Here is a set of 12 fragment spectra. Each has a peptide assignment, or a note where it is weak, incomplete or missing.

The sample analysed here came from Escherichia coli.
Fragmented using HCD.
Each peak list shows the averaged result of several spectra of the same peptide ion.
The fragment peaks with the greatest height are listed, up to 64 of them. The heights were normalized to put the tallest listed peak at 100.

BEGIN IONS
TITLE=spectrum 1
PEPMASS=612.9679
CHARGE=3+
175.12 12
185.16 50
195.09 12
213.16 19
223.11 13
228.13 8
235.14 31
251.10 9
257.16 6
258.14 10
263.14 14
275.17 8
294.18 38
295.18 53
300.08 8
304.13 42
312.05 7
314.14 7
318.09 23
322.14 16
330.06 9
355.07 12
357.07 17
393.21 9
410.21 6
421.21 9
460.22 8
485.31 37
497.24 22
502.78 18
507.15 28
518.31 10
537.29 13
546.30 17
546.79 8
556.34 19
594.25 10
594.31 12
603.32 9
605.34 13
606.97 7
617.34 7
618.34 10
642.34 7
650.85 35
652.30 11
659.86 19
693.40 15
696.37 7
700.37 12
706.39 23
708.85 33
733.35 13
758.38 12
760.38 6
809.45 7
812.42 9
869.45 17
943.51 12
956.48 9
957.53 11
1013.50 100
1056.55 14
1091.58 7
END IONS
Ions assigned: 275.17 (y2); 485.31 (y4); 556.34 (y5); 693.40 (y6); 652.30 (y11++); 708.85 (y12++); 758.38 (y13++); 322.14 (b3); 421.21 (b4); 257.16 (y2-H2O); 258.14 (y2-NH3); 502.78 (y9-H3PO4++); 1091.58 (y10-H3PO4); 546.30 (y10-H3PO4++); 603.32 (y11-H3PO4++); 659.86 (y12-H3PO4++); 304.13 (b3-H2O); 393.21 (a4); 606.97 (precursor-H2O+++); 546.79 (y10-H3PO4++ isotope)
Possible peptides:
  ASYVLNSS(ph)ELHAPLQK	high
  ASYVLNS(ph)SELHAPLQK	very low
Too few site-determining ions to place the modification firmly.

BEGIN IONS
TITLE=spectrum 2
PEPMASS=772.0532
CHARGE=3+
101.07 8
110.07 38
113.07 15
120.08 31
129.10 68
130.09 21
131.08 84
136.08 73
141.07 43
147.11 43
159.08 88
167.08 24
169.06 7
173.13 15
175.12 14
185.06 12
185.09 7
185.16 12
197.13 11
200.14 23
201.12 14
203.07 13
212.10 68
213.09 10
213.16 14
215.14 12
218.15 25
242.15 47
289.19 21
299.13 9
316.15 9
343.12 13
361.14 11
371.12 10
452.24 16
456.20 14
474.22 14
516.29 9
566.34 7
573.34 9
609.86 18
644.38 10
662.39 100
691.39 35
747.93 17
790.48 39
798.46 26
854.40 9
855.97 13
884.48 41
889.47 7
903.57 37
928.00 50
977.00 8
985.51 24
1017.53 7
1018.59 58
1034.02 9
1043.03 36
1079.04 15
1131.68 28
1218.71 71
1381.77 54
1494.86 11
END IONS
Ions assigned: 147.11 (y1); 218.15 (y2); 289.19 (y3); 662.39 (y6); 790.48 (y7); 903.57 (y8); 1018.59 (y9); 1131.68 (y10); 566.34 (y10++); 1218.71 (y11); 609.86 (y11++); 1381.77 (y12); 691.39 (y12++); 1494.86 (y13); 747.93 (y13++); 798.46 (y14++); 855.97 (y15++); 884.48 (y16++); 928.00 (y17++); 985.51 (y18++); 1043.03 (y19++); 159.08 (b2); 129.10 (y1-H2O); 130.09 (y1-NH3); 200.14 (y2-H2O); 201.12 (y2-NH3); 977.00 (y18-NH3++); 1034.02 (y19-H2O++); 141.07 (b2-H2O); 212.10 (b3-H2O); 131.08 (a2); 185.06 (internal-DS-H2O); 197.13 (internal-TL-H2O); 203.07 (internal-DS); 215.14 (internal-TL); 316.15 (internal-SID); 361.14 (internal-SGDT); 516.29 (internal-PIYAA); 136.08 (Y immonium)
Possible peptides:
  ASAN(deam)DSGDTLYSIDIKPIYAAK	very high

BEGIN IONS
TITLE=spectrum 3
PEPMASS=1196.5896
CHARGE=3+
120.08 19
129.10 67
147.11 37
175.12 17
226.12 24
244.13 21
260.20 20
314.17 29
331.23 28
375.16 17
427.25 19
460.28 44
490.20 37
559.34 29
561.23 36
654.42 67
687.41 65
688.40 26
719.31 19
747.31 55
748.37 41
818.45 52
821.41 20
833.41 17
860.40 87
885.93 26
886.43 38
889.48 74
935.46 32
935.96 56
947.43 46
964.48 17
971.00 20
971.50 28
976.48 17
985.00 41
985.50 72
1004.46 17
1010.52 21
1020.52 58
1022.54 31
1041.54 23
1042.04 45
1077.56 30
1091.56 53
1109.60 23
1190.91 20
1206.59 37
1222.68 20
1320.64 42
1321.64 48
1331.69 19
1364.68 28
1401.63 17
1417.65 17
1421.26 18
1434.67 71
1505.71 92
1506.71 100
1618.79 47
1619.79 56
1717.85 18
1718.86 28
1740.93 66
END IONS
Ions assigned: 147.11 (y1); 260.20 (y2); 331.23 (y3); 460.28 (y4); 559.34 (y5); 687.41 (y7); 818.45 (y8); 889.48 (y9); 1020.52 (y10); 1091.56 (y11); 1206.59 (y12); 1320.64 (y13); 1434.67 (y14); 1505.71 (y15); 1618.79 (y16); 1717.85 (y17); 1364.68 (y27++); 244.13 (b2); 375.16 (b3); 490.20 (b4); 561.23 (b5); 747.31 (b6); 860.40 (b7); 947.43 (b8); 1004.46 (b9); 1401.63 (b13); 886.43 (b16++); 935.96 (b17++); 985.50 (b18++); 1042.04 (b19++); 1077.56 (b20++); 129.10 (y1-H2O); 1417.65 (y14-NH3); 964.48 (y19-H2O++); 226.12 (b2-H2O); 976.48 (b18-H2O++); 1506.71 (b29-NH3++); 719.31 (a6); 1190.91 (precursor-NH3+++); 314.17 (internal-EAL); 688.40 (y7 isotope); 1321.64 (y13 isotope); 1619.79 (y16 isotope); 1718.86 (y17 isotope)
Possible peptides:
  DKMDAWLSGPNAN(deam)KIEVVIANNDAMAMGAVEALK	moderate
  DKMDAWLSGPN(deam)ANKIEVVIANNDAMAMGAVEALK	very low
Too few site-determining ions to place the modification firmly.

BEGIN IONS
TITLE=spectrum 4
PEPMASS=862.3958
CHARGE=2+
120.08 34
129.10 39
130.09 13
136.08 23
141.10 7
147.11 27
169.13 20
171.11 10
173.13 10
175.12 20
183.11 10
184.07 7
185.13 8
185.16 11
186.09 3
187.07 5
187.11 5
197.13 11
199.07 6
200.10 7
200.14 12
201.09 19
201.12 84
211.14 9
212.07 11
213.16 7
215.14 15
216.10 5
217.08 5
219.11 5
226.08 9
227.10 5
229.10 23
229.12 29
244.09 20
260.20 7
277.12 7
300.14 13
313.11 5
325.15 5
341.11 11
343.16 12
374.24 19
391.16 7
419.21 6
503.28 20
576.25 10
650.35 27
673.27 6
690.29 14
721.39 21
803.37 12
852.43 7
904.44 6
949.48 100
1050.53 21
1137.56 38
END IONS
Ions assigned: 147.11 (y1); 260.20 (y2); 374.24 (y3); 503.28 (y4); 650.35 (y5); 721.39 (y6); 852.43 (y7); 949.48 (y8); 1050.53 (y9); 1137.56 (y10); 229.12 (b2); 343.16 (b3); 129.10 (y1-H2O); 130.09 (y1-NH3); 325.15 (b3-H2O); 201.12 (a2); 199.07 (internal-ES-H2O); 216.10 (internal-EN-CO); 217.08 (internal-ES); 219.11 (internal-AF); 226.08 (internal-EN-H2O); 244.09 (internal-EN); 277.12 (internal-FE); 300.14 (internal-PMA); 391.16 (internal-FEN); 576.25 (internal-PMAFE); 690.29 (internal-PMAFEN); 120.08 (F immonium)
Possible peptides:
  DLNN(deam)ESTPMAFENIK	high
  DLN(deam)NESTPMAFENIK	very low
Too few site-determining ions to place the modification firmly.

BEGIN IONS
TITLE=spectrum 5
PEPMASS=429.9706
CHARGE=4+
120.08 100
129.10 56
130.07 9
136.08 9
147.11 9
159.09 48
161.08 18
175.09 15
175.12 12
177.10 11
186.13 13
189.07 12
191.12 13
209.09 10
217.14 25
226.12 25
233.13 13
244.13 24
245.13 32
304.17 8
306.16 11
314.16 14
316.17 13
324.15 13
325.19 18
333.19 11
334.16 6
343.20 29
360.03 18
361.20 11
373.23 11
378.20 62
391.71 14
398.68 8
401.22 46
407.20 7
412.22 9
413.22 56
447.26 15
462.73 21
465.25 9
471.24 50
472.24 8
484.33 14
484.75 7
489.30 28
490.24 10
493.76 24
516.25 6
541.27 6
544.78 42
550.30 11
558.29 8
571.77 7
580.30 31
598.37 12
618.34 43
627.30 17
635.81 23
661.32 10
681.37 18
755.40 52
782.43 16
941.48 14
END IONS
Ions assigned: 147.11 (y1); 489.30 (y3); 618.34 (y4); 755.40 (y5); 378.20 (y5++); 941.48 (y6); 471.24 (y6++); 544.78 (y7++); 580.30 (y8++); 401.22 (y12++++); 244.13 (b2); 343.20 (b3); 558.29 (b5); 129.10 (y1-H2O); 462.73 (y6-NH3++); 635.81 (y9-NH3++); 226.12 (b2-H2O); 325.19 (b3-H2O); 412.22 (b4-H2O); 306.16 (b6-H2O++); 324.15 (internal-WH); 334.16 (internal-FW); 472.24 (internal-EWR); 120.08 (F immonium); 159.09 (W immonium)
Possible peptides:
  DKVSQAFWHEWRK	very high

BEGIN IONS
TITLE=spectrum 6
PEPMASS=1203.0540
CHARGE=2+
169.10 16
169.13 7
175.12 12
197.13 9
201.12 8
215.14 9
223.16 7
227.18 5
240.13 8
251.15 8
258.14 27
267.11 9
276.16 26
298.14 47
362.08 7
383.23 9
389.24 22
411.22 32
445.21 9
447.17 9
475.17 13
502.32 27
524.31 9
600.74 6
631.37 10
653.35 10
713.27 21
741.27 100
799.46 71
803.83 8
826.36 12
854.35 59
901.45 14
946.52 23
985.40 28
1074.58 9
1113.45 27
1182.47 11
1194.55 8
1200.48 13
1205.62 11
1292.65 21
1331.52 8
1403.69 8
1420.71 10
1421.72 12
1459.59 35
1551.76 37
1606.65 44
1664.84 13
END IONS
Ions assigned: 276.16 (y2); 389.24 (y3); 502.32 (y4); 631.37 (y5); 799.46 (y7); 946.52 (y8); 1074.58 (y9); 1205.62 (y10); 1292.65 (y11); 1420.71 (y12); 1551.76 (y13); 1664.84 (y14); 901.45 (y15++); 362.08 (b3); 475.17 (b4); 741.27 (b6); 854.35 (b7); 985.40 (b8); 1113.45 (b9); 1200.48 (b10); 600.74 (b10++); 1331.52 (b11); 1459.59 (b12); 1606.65 (b13); 803.83 (b13++); 258.14 (y2-H2O); 1403.69 (y12-NH3); 1182.47 (b10-H2O); 447.17 (a4); 713.27 (a6); 826.36 (a7); 169.10 (internal-PA); 223.16 (internal-HI-CO); 227.18 (internal-LI); 251.15 (internal-HI); 267.11 (internal-EH); 298.14 (internal-PAE); 411.22 (internal-PAEL); 445.21 (internal-FPAE); 524.31 (internal-PAELI); 653.35 (internal-PAELIE); 1421.72 (y12 isotope)
Possible peptides:
  C(pyrocam)SMIEHIMQSMQFPAELIEK	very high

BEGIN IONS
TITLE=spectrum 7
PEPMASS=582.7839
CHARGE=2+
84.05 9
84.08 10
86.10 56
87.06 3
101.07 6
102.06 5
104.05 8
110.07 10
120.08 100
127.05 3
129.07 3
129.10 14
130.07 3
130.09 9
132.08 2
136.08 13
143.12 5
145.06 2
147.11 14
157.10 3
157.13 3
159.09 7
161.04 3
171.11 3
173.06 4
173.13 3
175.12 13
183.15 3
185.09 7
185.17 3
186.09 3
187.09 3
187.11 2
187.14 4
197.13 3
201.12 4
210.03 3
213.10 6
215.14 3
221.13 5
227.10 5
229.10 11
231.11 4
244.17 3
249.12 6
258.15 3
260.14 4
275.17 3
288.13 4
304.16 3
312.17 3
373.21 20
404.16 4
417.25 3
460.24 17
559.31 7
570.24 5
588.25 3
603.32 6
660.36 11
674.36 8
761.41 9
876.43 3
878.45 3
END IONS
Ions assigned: 147.11 (y1); 373.21 (y3); 460.24 (y4); 559.31 (y5); 660.36 (y6); 761.41 (y7); 404.16 (b3); 129.10 (y1-H2O); 130.09 (y1-NH3); 258.15 (y2-H2O); 588.25 (b5-H2O); 229.10 (a2); 157.10 (internal-SP-CO); 173.13 (internal-TV-CO); 185.09 (internal-SP); 187.11 (internal-VS); 201.12 (internal-TV); 221.13 (internal-FT-CO); 227.10 (internal-PE); 231.11 (internal-FT-H2O); 249.12 (internal-FT); 84.05 (E-H2O immonium); 84.08 (K-NH3 immonium); 86.10 (L/I immonium); 102.06 (E immonium); 120.08 (F immonium)
Possible peptides:
  C(pyrocam)IFTTVSPEK	very high

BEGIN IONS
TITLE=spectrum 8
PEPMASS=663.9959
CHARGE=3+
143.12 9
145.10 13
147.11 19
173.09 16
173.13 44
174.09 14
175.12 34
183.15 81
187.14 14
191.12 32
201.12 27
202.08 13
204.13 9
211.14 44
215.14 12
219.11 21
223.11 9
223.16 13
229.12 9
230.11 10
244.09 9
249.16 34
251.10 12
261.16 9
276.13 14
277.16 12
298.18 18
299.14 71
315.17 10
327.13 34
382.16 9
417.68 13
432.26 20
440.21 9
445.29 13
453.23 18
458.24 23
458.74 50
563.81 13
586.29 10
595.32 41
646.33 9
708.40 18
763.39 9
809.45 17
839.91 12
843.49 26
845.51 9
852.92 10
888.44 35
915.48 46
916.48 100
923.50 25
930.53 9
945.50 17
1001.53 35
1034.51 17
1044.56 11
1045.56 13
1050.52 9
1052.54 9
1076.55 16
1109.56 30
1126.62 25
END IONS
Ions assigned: 175.12 (y1); 445.29 (y4); 843.49 (y8); 930.53 (y9); 1044.56 (y10); 852.92 (y16++); 173.09 (b2); 440.21 (b5-H2O); 145.10 (a2); 1045.56 (y10 isotope)
Possible peptides:
  ATIDGLEN(deam)MNSPAMVAAKR	low
  ATIDGLENMN(deam)SPAMVAAKR	low
Too few site-determining ions to place the modification firmly.

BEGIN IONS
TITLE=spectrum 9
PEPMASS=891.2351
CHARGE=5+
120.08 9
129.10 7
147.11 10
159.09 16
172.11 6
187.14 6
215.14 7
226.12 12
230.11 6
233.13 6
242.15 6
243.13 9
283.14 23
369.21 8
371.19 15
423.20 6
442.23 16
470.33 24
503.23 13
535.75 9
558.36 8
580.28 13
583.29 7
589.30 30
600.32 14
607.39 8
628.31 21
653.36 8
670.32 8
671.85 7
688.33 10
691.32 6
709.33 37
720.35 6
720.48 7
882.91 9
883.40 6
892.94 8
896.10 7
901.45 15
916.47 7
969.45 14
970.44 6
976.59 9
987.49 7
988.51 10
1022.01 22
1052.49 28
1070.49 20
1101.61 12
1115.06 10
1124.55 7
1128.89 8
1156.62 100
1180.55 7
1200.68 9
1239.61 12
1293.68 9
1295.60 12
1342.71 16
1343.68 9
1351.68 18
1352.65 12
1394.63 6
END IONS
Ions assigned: 147.11 (y1); 187.14 (y3++); 470.33 (y4); 607.39 (y5); 720.48 (y6); 976.59 (y9); 369.21 (y10+++); 1022.01 (y18++); 1115.06 (y19++); 1351.68 (y23++); 901.45 (y23+++); 1343.68 (y36+++); 580.28 (b6); 709.33 (b7); 969.45 (b9); 1070.49 (b10); 535.75 (b10++); 1352.65 (b13); 129.10 (y1-H2O); 691.32 (b7-H2O); 1052.49 (b10-H2O); 283.14 (internal-PGQ); 423.20 (internal-HGVE); 120.08 (F immonium); 159.09 (W immonium); 970.44 (b9 isotope)
Possible peptides:
  ASQHGVEPYTPGQLDGLPQTFWPDHC(cam)VQNSEGAQLHPLLK	high

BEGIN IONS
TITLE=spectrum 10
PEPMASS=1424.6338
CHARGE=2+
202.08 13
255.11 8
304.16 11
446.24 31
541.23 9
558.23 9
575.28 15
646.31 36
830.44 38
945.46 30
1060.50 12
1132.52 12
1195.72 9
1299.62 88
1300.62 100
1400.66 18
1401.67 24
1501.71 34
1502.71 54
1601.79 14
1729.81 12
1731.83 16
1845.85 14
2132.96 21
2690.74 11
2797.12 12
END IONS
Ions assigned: 304.16 (y2); 446.24 (y4); 575.28 (y5); 646.31 (y6); 830.44 (y8); 945.46 (y9); 1060.50 (y10); 1299.62 (y13); 1400.66 (y14); 1501.71 (y15); 541.23 (internal-PAADN(deam)A); 1300.62 (y13 isotope); 1401.67 (y14 isotope); 1502.71 (y15 isotope)
Possible peptides:
  DALN(deam)SGSAGTEDEVTTPAADN(deam)AIAEAAER	high

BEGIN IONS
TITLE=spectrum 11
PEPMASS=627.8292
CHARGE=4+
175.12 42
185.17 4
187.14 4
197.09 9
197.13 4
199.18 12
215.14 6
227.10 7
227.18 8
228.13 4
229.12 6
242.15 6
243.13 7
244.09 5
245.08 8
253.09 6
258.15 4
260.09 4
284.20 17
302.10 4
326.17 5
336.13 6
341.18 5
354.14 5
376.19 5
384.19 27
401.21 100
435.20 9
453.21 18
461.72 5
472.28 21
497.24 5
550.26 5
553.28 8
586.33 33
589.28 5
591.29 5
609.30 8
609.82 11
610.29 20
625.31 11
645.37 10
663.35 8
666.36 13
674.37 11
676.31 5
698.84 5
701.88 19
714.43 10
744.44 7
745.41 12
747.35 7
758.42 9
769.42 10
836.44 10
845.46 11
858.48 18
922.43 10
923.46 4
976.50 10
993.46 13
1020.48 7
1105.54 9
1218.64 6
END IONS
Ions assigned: 175.12 (y1); 376.19 (y4); 586.33 (y6); 714.43 (y7); 845.46 (y8); 976.50 (y9); 326.17 (y9+++); 1105.54 (y10); 553.28 (y10++); 1218.64 (y11); 609.82 (y11++); 666.36 (y12++); 701.88 (y13++); 758.42 (y14++); 253.09 (b2); 354.14 (b3); 453.21 (b4); 550.26 (b5); 663.35 (b6); 922.43 (b9); 461.72 (b9++); 993.46 (b10); 497.24 (b10++); 336.13 (b3-H2O); 435.20 (b4-H2O); 197.13 (internal-VP); 199.18 (internal-IL-CO); 215.14 (internal-LE-CO); 227.18 (internal-IL); 242.15 (internal-GAL); 243.13 (internal-LE); 244.09 (internal-DGA); 258.15 (internal-LSG); 260.09 (internal-SDG)
Possible peptides:
  DHTVPLSDGALAILEMMKPLSGGR	very high

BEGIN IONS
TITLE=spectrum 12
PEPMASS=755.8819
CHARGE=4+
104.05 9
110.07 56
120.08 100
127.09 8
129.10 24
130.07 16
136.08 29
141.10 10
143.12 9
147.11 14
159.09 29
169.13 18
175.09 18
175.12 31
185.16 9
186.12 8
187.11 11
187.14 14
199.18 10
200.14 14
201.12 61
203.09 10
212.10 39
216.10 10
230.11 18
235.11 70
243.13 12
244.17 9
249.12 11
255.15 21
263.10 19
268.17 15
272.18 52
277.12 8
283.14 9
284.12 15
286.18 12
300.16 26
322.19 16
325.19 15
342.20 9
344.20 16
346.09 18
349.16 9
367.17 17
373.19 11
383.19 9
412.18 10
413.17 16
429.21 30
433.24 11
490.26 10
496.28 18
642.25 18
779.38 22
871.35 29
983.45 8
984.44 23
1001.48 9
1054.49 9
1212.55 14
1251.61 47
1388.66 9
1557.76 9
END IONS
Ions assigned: 175.12 (y1); 490.26 (y4); 1557.76 (y14); 779.38 (y14++); 300.16 (b3); 496.28 (b5-H2O); 201.12 (a2)
Possible peptides:
  DIALTIPN(deam)LPADEVPVGKDENDNVEVSR	low